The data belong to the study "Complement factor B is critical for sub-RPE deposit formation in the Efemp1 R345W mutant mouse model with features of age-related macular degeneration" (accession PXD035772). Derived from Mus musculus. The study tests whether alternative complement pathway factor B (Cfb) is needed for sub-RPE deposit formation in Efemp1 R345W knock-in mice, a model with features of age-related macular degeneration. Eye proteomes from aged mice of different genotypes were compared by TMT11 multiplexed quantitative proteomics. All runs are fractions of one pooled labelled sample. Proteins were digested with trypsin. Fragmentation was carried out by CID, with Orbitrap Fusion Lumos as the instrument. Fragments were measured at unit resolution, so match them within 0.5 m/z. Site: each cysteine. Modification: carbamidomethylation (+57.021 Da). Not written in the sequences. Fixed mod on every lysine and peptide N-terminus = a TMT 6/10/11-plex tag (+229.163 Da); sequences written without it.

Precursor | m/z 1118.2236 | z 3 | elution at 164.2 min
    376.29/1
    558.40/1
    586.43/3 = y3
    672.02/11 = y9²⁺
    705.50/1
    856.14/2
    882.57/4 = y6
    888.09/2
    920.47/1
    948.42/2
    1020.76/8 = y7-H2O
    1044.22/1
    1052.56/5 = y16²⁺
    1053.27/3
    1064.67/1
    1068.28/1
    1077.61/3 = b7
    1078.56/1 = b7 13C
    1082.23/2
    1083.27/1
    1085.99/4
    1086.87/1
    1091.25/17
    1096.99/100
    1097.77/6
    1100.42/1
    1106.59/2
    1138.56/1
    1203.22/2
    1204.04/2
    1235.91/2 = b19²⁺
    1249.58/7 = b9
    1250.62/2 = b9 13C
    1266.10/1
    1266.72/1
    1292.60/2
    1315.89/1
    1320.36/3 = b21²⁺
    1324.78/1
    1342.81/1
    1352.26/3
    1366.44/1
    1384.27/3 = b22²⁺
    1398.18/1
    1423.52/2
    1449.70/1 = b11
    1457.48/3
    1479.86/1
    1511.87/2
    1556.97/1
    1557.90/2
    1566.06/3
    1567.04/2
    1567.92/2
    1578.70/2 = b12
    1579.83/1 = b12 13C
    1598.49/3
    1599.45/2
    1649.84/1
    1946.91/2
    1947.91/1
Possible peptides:
#1 TLNFNEEGDAEEAM(+15.99)VDNW(+3.99)RPAQPLK (strong, 85%)
Mass error: +1.3 ppm | Bond coverage: 8 of 24 | Species: Mus musculus | Precursor neutral mass: 3351.649 Da | Residues whose order the peaks leave open: T1-E7, G8-D9, A10-E11, A13-D16, N17-R19, P20-A21, P23-K25